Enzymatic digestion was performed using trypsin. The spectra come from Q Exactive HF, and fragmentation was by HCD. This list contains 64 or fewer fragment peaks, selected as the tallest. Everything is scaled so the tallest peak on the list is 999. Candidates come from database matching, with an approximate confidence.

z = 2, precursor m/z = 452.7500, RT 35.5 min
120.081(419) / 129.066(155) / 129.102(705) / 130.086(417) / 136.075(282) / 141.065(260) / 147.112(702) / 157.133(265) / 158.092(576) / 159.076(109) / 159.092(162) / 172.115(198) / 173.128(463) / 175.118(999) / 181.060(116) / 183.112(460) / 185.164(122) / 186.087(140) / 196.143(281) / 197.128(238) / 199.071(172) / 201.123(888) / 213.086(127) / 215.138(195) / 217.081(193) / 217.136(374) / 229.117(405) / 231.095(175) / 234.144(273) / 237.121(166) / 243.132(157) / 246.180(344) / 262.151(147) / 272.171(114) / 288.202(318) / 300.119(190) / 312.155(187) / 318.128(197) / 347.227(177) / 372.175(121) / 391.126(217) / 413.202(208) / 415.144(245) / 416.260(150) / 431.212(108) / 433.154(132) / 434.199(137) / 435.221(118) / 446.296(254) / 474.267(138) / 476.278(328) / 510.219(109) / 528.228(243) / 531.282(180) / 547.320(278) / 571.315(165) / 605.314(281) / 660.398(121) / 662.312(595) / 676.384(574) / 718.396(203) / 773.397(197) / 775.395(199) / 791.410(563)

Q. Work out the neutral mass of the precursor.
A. (m/z − 1.00728) × 2 = 903.485 Da.

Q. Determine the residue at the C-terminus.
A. K, that is, lysine.

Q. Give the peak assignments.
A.
201.12,a2
129.10,y1-H2O
147.11,y1
676.38,y6
791.41,y7
130.09,y1-NH3
229.12,b2
246.18,y2
446.30,y4
528.23,b5-H2O
773.40,y7-H2O
318.13,int TES
215.14,y4-NH3^2
300.12,int TES-H2O
312.16,b3-H2O
433.15,int DTES
431.21,int TESL

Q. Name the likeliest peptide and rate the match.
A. LDTESLVK - 99%

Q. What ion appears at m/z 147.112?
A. m/z 147.112 is y1: the last residue (K), charge 1+.

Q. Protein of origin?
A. Huntingtin (Htt, P42859), residues 2871 to 2878.

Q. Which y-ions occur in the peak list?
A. y1, y2, y4, y6 and y7.

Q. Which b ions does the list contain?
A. b2.